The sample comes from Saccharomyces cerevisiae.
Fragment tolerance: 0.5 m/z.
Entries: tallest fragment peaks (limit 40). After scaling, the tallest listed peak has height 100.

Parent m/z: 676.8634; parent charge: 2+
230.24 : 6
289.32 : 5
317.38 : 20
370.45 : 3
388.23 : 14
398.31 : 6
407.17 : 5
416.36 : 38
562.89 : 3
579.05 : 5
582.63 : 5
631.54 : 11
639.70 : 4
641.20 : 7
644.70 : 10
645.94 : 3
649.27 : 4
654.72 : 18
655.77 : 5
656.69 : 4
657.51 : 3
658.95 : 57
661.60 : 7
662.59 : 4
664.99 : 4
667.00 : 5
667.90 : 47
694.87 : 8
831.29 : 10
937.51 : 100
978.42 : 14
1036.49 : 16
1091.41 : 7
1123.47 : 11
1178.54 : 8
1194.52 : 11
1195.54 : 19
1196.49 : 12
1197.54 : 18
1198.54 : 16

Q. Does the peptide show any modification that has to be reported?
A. Reportable modification: yes; a TMT 6/10/11-plex tag on the N-terminus and carbamidomethylation on C4.

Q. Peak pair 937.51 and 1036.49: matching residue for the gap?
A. Subtraction gives 98.98, which matches the residue mass of valine (V) (99.07).

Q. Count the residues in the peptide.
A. Peptide length = 10 residues.

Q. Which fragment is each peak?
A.
937.51	y8+
667.90	precursor-H2O++
416.36	b2+
317.38	b1+
1036.49	y9+
388.23	a2+
978.42	b7+
831.29	b6+
1178.54	b9+
1091.41	b8+
398.31	b2-H2O+
289.32	a1+

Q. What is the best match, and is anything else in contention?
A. (tmt)-SVPC(cam)TGFLSR
Assignment confidence: 99%
Could also be: -

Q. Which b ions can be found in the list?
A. b1, b2, b6, b7, b8 and b9.